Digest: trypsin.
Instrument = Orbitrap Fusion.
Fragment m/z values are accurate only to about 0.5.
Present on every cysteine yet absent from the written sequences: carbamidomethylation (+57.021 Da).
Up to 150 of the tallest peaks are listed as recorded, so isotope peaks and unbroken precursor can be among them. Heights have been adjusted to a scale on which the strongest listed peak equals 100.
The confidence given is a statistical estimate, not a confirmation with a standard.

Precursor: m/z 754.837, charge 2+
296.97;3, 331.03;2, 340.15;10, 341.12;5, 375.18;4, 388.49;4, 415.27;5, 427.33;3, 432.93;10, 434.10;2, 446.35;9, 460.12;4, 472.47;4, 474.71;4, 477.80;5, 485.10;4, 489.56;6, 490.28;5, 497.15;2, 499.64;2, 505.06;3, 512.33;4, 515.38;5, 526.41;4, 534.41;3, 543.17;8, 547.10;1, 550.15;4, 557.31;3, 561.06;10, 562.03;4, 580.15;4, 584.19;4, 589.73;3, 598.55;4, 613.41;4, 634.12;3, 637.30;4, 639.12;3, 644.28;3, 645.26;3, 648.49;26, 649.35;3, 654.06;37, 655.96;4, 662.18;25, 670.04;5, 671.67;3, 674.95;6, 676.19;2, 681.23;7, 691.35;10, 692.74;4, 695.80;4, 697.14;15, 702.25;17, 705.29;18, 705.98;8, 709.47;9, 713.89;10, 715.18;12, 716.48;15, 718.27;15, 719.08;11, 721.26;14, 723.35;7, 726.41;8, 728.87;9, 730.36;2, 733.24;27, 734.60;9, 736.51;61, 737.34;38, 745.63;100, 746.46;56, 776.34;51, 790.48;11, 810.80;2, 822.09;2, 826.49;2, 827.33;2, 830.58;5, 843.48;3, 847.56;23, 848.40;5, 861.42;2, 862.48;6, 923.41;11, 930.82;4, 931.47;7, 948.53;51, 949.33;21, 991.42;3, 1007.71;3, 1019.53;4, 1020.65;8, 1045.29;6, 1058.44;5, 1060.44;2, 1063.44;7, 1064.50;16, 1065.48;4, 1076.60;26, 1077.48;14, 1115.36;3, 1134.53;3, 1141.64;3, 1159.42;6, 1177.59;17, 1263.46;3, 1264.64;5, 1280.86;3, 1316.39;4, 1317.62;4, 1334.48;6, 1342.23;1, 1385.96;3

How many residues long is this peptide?
Its length is 15 residues.

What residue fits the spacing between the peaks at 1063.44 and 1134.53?
The spacing comes out at 71.09. That corresponds to alanine (A), residue mass 71.04.

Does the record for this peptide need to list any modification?
Nope.

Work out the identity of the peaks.
p-18(2+) 745.63, y7 776.34, y9 948.53, y13(2+) 654.06, b8 733.24, y11 1076.60, y6 648.49, b7 662.18, y8 847.56, y12 1177.59, y11 iso1 1077.48, y5 or b6 561.06, y4 446.35, b11 1063.44, b4-18 415.27, b5 490.28, y8 iso1 848.40, y10 1019.53, y3 375.18, b9-18 843.48, b7-18 644.28, b13 1263.46, y6 iso1 649.35, b12 1134.53, b9 861.42

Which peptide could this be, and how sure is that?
{"AMETGATAQSDAEAR": "99%"}

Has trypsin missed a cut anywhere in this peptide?
None present.

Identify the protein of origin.
DUF1995 domain-containing protein (KP509_04G069900, A0A8T2V0B2), residues 61 to 75.